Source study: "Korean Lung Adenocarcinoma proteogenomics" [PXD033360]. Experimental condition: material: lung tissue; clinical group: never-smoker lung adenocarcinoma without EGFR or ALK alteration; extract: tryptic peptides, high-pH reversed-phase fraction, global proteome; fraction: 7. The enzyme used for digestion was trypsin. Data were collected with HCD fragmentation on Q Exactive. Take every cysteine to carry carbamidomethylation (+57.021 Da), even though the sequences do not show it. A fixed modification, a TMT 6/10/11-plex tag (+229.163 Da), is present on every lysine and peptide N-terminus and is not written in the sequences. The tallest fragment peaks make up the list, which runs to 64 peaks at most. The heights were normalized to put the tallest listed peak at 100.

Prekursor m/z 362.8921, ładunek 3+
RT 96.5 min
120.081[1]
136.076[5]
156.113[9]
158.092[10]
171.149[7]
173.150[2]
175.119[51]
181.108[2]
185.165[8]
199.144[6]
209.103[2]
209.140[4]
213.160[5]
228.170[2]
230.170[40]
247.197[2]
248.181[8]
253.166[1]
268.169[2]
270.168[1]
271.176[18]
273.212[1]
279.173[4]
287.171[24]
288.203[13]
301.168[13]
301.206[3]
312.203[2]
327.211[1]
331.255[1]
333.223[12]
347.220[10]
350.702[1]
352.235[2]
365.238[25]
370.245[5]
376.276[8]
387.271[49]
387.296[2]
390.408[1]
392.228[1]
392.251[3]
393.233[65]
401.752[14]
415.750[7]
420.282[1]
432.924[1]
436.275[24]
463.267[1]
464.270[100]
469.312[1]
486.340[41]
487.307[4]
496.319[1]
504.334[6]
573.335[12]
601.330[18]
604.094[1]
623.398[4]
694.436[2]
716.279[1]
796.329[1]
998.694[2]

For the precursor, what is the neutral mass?
1085.654 Da = 3 × (m/z − 1.00728).

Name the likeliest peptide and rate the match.
YAHVVLR (prob. 0.99)

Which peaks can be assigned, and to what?
Imm-Y at 136.076; y1-NH3 at 158.092; VV-CO internal at 171.149; y1 at 175.119; AH-CO internal at 181.108; VL-CO internal at 185.165; VV internal at 199.144; AH internal at 209.103; VL internal at 213.160; tag ion at 230.170; y2-NH3 at 271.176; y2 at 288.203; b3++ at 301.168; y5++ at 312.203; b4++ at 350.702; a1 at 365.238; y3-NH3 at 370.245; y3 at 387.271; b1 at 393.233; a2 at 436.275; b2 at 464.270; y4-NH3 at 469.312; y4 at 486.340; a3 at 573.335; b3 at 601.330; y5 at 623.398; y6 at 694.436

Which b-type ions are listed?
b1, b2, b3 and b4.

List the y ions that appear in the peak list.
y1, y2, y3, y4, y5 and y6.

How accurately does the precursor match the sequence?
Taking 362.8922 as the calculated m/z, the error equals -0.4 ppm.